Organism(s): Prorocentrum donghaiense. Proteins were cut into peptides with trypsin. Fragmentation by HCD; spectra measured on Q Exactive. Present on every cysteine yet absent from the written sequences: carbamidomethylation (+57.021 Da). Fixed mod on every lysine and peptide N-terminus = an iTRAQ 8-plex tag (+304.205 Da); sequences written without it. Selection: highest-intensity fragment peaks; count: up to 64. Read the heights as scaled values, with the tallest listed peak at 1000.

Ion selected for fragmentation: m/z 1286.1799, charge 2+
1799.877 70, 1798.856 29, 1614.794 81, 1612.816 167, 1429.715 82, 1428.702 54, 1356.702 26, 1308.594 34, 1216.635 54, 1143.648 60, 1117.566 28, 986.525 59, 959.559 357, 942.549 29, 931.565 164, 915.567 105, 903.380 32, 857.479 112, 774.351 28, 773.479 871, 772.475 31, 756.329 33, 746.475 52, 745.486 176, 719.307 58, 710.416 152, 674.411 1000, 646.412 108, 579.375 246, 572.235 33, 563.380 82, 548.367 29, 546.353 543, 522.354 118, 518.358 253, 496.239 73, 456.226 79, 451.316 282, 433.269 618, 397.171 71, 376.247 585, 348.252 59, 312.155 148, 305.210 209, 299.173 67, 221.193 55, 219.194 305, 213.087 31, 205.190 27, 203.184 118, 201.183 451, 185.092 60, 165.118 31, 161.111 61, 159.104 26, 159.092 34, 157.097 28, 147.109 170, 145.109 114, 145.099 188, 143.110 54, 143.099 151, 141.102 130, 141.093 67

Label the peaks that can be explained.
* 674.411 = b(4)+
* 773.479 = b(5)+
* 433.269 = b(2)+
* 376.247 = b(1)+
* 546.353 = b(3)+
* 959.559 = b(6)+
* 451.316 = y(1)+
* 518.358 = a(3)+
* 579.375 = y(3)+
* 305.210 = intact tag
* 745.486 = a(5)+
* 931.565 = a(6)+
* 710.416 = y(4)+
* 312.155 = PDV internal
* 522.354 = y(2)+
* 857.479 = y(5)+
* 1429.715 = y(10)+ isotope
* 496.239 = PSPDV internal
* 397.171 = PSPD internal
* 299.173 = GIQ internal
* 185.092 = PS internal
* 1143.648 = b(8)+
* 986.525 = y(6)+
* 348.252 = a(1)+
* 719.307 = PDVMEF internal
* 1428.702 = y(10)+
* 1216.635 = y(8)+
* 159.092 = immonium W
* 572.235 = PDVME internal
* 213.087 = PD internal
* 1117.566 = y(7)+
* 157.097 = PS-CO internal

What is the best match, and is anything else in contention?
* AGIQVWPSPDVMEFMGAK (prob. 99%)